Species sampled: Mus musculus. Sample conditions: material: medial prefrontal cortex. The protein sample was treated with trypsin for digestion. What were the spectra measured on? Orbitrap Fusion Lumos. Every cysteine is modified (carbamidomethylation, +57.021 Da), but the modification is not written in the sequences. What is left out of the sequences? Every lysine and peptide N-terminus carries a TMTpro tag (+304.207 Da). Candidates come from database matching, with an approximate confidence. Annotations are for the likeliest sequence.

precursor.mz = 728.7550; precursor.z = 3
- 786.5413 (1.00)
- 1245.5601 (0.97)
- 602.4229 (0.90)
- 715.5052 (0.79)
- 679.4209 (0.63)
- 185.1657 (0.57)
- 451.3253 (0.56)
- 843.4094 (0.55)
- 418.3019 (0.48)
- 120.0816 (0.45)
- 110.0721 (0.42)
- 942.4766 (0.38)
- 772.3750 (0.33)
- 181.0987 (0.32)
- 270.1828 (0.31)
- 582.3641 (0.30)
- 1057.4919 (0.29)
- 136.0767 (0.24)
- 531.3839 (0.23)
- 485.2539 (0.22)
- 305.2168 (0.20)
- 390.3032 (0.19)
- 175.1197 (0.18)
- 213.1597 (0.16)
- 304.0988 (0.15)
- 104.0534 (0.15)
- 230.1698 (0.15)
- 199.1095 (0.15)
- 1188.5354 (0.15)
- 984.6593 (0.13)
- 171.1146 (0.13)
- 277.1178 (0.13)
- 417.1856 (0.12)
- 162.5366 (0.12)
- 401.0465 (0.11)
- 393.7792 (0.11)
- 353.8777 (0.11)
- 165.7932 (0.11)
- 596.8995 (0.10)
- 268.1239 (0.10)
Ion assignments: 451.3253 y1 +K, 582.3641 y2 +M, 679.4209 y3 +P, 418.3019 b1 +I, 531.3839 b2 +L, 602.4229 b3 +A, 715.5052 b4 +L, 786.5413 b5 +A, 984.6593 b7 +PT, 390.3032 a1, 171.1146 internal PT-CO, 181.0987 internal PT-H2O, 199.1095 internal PT, 277.1178 internal FE, 104.0534 imm. M, 120.0816 imm. F, 305.2168 tag ion
Potential peptides:
1. ILALAPTFEMNPMK - confident
Modified residues: only the fixed ones
Calculated mass: 2183.2343 Da
Precursor error: +4.0 ppm
Share of listed intensity explained: 53%
Source protein: Contactin-1 (Cntn1, P12960)
Protein's organism: Mus musculus
Residues the ladder does not order: P6-T7, F8-N11